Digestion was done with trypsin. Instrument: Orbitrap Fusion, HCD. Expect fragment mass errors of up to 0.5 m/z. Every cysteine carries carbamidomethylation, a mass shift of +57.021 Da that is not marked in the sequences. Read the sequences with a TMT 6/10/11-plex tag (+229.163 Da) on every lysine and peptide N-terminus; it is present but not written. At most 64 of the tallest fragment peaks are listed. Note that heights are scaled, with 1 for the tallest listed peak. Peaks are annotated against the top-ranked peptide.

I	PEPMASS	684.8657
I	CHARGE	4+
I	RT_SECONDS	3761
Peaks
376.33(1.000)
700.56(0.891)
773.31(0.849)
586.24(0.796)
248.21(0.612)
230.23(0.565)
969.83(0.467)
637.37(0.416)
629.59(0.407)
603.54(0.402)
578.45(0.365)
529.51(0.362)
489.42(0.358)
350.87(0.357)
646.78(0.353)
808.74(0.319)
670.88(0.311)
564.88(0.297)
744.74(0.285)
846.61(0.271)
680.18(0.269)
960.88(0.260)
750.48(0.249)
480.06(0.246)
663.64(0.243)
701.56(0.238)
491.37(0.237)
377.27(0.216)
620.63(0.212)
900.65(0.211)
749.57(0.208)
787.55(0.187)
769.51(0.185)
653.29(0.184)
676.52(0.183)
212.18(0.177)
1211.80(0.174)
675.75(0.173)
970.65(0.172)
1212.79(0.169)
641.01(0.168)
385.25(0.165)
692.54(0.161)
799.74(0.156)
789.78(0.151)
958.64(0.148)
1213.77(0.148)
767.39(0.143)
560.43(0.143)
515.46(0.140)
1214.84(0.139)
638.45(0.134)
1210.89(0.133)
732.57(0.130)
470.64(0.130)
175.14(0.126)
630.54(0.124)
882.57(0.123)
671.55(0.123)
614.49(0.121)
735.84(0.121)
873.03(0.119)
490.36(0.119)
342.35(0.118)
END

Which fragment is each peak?
376.33 -> y1; 700.56 -> b2; 773.31 -> b10++; 586.24 -> b6++; 629.59 -> b7++; 578.45 -> y3; 529.51 -> b5++; 350.87 -> b2++; 808.74 -> b11++; 744.74 -> b9++; 680.18 -> b8++; 480.06 -> b4++; 701.56 -> b2 isotope; 491.37 -> y2; 377.27 -> y1 isotope; 749.57 -> y5; 692.54 -> y4; 799.74 -> b11-H2O++; 958.64 -> b4; 560.43 -> y3-H2O; 873.03 -> b12++

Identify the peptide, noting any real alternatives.
KLEEVLSTEGAEENGNSDK
How sure: almost certain, 99%